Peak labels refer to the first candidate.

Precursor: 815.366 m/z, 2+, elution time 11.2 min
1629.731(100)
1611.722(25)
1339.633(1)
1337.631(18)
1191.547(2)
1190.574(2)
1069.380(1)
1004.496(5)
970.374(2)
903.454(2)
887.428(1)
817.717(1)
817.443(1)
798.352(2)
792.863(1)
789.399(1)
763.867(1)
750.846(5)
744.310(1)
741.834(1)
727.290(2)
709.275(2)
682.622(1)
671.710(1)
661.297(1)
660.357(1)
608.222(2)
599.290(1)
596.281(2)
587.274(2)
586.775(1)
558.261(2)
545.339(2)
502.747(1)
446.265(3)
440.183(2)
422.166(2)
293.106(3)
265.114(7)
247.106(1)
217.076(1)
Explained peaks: y3+ +NK[+57.0215]K (446.265), y4+ +V (545.339), y5+ +D (660.357), y6+ +E (789.399), y7+ +N (903.454), y8+ +T (1004.496), y8++ (502.747), y10+ +GE (1190.574), y11+ +F (1337.631), y12++ +Y (750.846), b3+ +EYF (440.183), b6+ +GET (727.290), b8+ +NE (970.374), y9-H2O++ (558.261), y10-H2O++ (586.775), y10-NH3++ (587.274), y12-H2O++ (741.834), b3-H2O+ (422.166), b6-H2O+ (709.275), a2+ (265.114), prec+ (1629.731)
Putative IDs:
#1 EYFGETNEDVNK[+57.0215]K (0.70)

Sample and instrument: Digestion of the proteins employed trypsin.